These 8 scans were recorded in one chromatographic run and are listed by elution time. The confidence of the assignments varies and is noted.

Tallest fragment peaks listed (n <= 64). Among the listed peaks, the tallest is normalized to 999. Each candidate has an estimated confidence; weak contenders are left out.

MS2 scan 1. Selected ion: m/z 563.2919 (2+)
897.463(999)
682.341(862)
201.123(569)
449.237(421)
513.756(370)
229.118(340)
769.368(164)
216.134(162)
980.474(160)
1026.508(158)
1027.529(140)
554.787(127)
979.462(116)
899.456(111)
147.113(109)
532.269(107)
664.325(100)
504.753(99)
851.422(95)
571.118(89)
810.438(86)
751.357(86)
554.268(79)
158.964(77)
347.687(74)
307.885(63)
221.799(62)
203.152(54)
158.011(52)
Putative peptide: VESKPSVTEK + a sodium ion in place of a proton (+21.982 Da) (site open)
Confidence in the match: 0.90
Also possible: -
Protein: Microtubule-associated protein 1B (Map1b, P15205)
Assignments:
mz,ion
147.113,y1
682.341,y6
810.438,y7
897.463,y8
449.237,y8^2
1026.508,y9
513.756,y9^2
229.118,b2
979.462,b9
664.325,y6-18
504.753,y9-18^2
201.123,a2
554.787,precursor-17^2
216.134,int(SK)

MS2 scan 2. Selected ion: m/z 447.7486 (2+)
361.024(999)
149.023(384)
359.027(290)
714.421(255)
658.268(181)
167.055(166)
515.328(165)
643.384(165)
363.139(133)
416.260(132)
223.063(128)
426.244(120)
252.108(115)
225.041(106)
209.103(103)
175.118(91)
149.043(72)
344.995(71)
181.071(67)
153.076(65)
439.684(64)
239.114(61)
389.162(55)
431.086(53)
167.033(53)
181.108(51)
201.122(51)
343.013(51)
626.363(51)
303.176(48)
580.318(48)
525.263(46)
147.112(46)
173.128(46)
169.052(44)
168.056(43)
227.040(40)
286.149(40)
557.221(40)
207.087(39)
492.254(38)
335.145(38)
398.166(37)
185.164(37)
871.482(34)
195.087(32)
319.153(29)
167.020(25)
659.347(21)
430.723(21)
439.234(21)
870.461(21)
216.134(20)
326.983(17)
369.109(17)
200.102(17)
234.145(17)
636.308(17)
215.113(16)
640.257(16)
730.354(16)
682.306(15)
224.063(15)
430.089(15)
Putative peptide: [Carbamyl]-HAQVIAGR
Confidence in the match: 0.90
Also possible: -
Elemental formula: C37H63N15O11
Mass error: -0.6 ppm
Share of listed intensity explained: 26%
Protein: Protein deacetylase HDAC6 (Hdac6, A0A8I6GM68)
Assignments:
mz,ion
175.118,y1
303.176,y3
416.260,y4
515.328,y5
643.384,y6
714.421,y7
181.071,b1
252.108,b2
215.113,y2-17
286.149,y3-17
626.363,y6-17
363.139,b3-17
153.076,a1
439.234,precursor-17^2

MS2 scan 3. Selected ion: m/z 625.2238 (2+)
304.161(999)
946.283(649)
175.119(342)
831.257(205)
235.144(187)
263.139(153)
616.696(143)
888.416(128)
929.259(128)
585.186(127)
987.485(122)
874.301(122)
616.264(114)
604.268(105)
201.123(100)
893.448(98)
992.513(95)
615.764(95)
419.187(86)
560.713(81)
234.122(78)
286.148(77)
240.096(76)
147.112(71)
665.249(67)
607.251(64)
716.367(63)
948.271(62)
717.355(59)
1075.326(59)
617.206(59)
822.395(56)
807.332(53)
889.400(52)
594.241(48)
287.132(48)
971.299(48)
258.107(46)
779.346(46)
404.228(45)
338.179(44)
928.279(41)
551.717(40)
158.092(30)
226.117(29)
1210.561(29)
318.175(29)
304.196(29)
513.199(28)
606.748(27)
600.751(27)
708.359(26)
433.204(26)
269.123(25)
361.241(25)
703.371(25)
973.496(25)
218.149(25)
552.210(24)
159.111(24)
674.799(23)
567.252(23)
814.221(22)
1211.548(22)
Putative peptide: no peptide assigned

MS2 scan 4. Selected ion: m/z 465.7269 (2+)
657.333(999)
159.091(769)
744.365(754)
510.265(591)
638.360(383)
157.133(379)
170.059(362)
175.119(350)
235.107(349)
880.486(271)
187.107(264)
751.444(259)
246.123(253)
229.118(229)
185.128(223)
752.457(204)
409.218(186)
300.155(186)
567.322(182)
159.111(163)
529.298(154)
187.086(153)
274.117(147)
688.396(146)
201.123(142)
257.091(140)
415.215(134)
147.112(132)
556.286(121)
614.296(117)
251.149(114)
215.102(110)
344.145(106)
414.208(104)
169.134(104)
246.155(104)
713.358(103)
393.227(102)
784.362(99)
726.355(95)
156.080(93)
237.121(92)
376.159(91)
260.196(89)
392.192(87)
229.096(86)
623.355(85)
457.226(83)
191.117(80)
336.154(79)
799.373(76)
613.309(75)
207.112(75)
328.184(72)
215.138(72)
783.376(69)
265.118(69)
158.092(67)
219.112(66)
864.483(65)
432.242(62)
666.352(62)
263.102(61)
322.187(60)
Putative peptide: WSFTYAR
Confidence in the match: 0.99
Also possible: -
Elemental formula: C45H59N11O11
Mass error: -0.3 ppm
Share of listed intensity explained: 39%
Assignments:
mz,ion
175.119,y1
246.155,y2
409.218,y3
510.265,y4
657.333,y5
744.365,y6
274.117,b2
158.092,y1-17
392.192,y3-17
726.355,y6-18
246.123,a2
336.154,int(SFT)
159.091,immonium W

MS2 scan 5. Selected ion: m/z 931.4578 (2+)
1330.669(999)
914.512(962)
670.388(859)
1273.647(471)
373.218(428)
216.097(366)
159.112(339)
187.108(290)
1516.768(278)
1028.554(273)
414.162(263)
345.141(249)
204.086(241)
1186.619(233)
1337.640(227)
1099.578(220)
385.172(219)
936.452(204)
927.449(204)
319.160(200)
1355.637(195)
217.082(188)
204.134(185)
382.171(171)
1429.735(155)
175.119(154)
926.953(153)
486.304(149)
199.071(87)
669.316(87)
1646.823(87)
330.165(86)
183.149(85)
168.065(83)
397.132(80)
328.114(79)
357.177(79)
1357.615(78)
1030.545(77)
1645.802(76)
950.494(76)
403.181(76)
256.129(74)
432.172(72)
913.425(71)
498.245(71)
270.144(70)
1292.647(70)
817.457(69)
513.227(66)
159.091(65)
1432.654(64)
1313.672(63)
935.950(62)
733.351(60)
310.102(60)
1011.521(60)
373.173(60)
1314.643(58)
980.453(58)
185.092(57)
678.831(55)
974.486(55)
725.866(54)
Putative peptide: SQESVGSSANPFPSLPTR via the M+1 peak
Confidence in the match: 0.99
Also possible: -
Elemental formula: C79H125N23O29
Share of listed intensity explained: 66%
Protein: Synaptojanin-1 (Synj1, Q62910)
Assignments:
mz,ion
175.119,y1
373.218,y3
486.304,y4
670.388,y6
817.457,y7
914.512,y8
1028.554,y9
1099.578,y10
1186.619,y11
1273.647,y12
1330.669,y13
1429.735,y14
1516.768,y15
1645.802,y16
216.097,b2
345.141,b3
432.172,b4
1011.521,y9-17
199.071,b2-17
328.114,b3-17
414.162,b4-18
513.227,b5-18
1357.615,b14-18
159.112,int(SV-28)
185.092,int(PS)
187.108,int(SV)
217.082,int(ES)
373.173,int(ESVG)

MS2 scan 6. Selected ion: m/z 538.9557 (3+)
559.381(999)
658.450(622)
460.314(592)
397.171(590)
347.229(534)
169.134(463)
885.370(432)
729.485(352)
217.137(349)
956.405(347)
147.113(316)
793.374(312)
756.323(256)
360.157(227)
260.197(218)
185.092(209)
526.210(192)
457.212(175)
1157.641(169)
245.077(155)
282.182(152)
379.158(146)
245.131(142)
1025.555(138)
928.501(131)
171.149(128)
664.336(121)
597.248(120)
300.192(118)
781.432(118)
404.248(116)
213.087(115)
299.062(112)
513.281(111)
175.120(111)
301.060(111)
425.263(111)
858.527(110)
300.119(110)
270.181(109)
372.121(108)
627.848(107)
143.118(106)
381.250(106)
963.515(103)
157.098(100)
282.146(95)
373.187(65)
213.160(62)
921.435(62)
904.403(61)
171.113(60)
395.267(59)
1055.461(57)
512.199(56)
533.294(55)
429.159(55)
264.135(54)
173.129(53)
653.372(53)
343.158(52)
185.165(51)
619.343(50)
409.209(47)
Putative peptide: LMDPPSDEAVVLSIK via the M+1 peak
Confidence in the match: 0.99
Also possible: -
Elemental formula: C71H120N16O24S
Share of listed intensity explained: 72%
Assignments:
mz,ion
147.113,y1
260.197,y2
347.229,y3
460.314,y4
559.381,y5
658.450,y6
729.485,y7
858.527,y8
1157.641,y11
627.848,y12^2
245.131,b2
360.157,b3
457.212,b4
756.323,b7
885.370,b8
956.405,b9
1055.461,b10
619.343,y12-17^2
217.137,a2
143.118,int(AV-28)
157.098,int(PS-28)
171.113,int(AV)
185.092,int(PS)
185.165,int(VL-28)
213.087,int(DP)
213.160,int(VL)
245.077,int(DE)
264.135,int(PPS-18)
270.181,int(AVV)
282.146,int(PPS)
282.182,int(VLS-18)
300.119,int(PSD)
300.192,int(VLS)
397.171,int(DPPS)
429.159,int(PSDE)
597.248,int(PPSDEA)

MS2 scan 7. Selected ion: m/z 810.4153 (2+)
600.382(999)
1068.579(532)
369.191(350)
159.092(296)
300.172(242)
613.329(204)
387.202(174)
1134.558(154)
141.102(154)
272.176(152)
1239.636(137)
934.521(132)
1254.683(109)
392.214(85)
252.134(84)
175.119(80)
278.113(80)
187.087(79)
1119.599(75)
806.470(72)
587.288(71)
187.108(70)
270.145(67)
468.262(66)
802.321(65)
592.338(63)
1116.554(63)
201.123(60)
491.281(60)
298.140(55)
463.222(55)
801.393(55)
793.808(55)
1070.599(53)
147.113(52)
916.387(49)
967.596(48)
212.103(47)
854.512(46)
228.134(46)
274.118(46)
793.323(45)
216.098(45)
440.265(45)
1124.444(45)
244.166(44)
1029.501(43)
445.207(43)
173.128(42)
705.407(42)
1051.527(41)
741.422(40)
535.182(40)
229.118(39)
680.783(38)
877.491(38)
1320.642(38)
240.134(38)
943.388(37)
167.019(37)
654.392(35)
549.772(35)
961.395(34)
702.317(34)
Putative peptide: IWSVPNTSC[Dioxidation]VQVVR
Confidence in the match: 0.35
Also possible: none of these (prob. 0.65)
Assignments:
mz,ion
175.119,y1
600.382,y5
1134.558,y10
300.172,b2
387.202,b3
1116.554,y10-18
369.191,b3-18
468.262,b4-18
272.176,a2
187.108,int(SV)
212.103,int(PN)
216.098,int(NT)
228.134,int(VQ)
274.118,int(WS)
535.182,int(PNTSC[Dioxidation])
159.092,immonium W

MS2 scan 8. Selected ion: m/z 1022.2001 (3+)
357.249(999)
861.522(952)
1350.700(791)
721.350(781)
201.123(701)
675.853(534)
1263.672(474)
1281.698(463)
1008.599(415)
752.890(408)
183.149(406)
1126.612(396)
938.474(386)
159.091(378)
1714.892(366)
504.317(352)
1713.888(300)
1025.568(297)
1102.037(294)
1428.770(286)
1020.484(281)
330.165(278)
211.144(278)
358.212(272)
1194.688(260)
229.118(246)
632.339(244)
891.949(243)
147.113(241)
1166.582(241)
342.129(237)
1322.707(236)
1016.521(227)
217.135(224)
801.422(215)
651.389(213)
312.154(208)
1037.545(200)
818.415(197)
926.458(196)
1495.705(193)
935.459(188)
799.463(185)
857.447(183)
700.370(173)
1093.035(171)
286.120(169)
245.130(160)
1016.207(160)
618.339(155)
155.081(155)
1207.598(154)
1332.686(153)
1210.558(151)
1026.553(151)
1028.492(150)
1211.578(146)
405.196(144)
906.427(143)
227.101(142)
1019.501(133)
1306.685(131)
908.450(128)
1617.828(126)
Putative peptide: DITLSIRPETHSPGMFSWFPIFFPIK via the M+1 peak
Confidence in the match: 0.99
Also possible: -
Elemental formula: C148H215N33O36S
Share of listed intensity explained: 74%
Protein: Protein arginine N-methyltransferase 5 (Prmt5, A6KGU5)
Assignments:
mz,ion
147.113,y1
357.249,y3
504.317,y4
651.389,y5
861.522,y7
1008.599,y8
1281.698,y10
1428.770,y11
1713.888,y14
857.447,y14^2
229.118,b2
330.165,b3
799.463,b7
1025.568,b9
1126.612,b10
1263.672,b11
632.339,b11^2
1350.700,b12
675.853,b12^2
752.890,b14^2
818.415,b15^2
891.949,b16^2
935.459,b17^2
1028.492,b18^2
1102.037,b19^2
312.154,b3-18
1332.686,b12-18
926.458,b17-18^2
1019.501,b18-18^2
1093.035,b19-18^2
201.123,a2
1322.707,a12
155.081,int(PG)
183.149,int(PI-28)
211.144,int(PI)
217.135,int(FP-28)
227.101,int(PE)
245.130,int(FP)
286.120,int(PGM)
358.212,int(FPI)
159.091,immonium W
1714.892,y14 M+1

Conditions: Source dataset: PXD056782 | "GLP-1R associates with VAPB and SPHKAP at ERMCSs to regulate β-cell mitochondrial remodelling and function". Organism: Rattus norvegicus. The study asks how the activated GLP-1 receptor in pancreatic beta cells links to mitochondrial remodelling. Anti-FLAG co-immunoprecipitates from rat INS-1 832/3 cells stably expressing SNAP/FLAG-tagged human GLP-1R were analysed by label-free LC-MS/MS to define receptor interactors under vehicle versus brief agonist stimulation. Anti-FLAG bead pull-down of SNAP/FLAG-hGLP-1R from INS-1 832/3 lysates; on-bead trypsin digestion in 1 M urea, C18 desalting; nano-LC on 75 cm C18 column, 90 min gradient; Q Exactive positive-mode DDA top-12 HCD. Digest: trypsin. For these measurements the instrument was Q Exactive and fragmentation was done by HCD.